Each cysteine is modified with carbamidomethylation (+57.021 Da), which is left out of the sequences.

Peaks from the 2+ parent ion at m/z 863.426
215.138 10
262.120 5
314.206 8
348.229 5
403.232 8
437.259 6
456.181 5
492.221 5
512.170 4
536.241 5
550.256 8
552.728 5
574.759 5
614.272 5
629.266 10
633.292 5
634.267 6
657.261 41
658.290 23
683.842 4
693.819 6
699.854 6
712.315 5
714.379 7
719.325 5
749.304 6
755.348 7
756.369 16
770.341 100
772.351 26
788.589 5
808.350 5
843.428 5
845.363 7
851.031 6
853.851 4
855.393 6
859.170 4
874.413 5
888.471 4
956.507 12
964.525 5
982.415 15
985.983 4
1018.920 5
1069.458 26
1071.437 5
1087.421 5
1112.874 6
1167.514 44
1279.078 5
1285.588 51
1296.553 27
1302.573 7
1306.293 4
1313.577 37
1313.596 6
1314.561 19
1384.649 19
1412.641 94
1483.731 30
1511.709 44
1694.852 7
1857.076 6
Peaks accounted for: y2 (215.138), y3 (314.206), y9 (956.507), b2 (262.120), b5 (657.261), b6 (770.341), b8 (982.415), b9 (1069.458), b11 (1313.577), b12 (1412.641), b13 (1511.709), b13^2+ (756.369), b10-H2O^2+ (574.759), b11-NH3 (1296.553), a5 (629.266), a11 (1285.588), a12 (1384.649)
Best match: FNEEHIPDSPFVVPV, 99%
Modifications: none
Molecular formula: C81H116N18O24
Theoretical neutral mass: 1724.8410 Da
Protein match: Filamin-A (Flna, Q8BTM8)
Protein's organism: Mus musculus
Precursor neutral mass: 1724.837 Da
Cleavage: one end was not made by the enzyme
Order not fixed by the main ion series: F1-N2, E3-H5, P7-D8, P10-F11, P14-V15

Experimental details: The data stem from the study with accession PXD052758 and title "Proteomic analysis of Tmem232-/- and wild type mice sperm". The sample originates from Mus musculus. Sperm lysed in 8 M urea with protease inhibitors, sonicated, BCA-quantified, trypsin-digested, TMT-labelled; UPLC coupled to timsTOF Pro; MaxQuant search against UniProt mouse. Sample conditions: material: sperm from caudal epididymis; time: 8 weeks old; multiplexed genotypes: Tmem232 knockout and wild type. Enzyme used for proteolysis: trypsin. Acquired on timsTOF Pro. These are deconvoluted peaks, so an ion of higher charge, the precursor included, can appear at its 1+ m/z.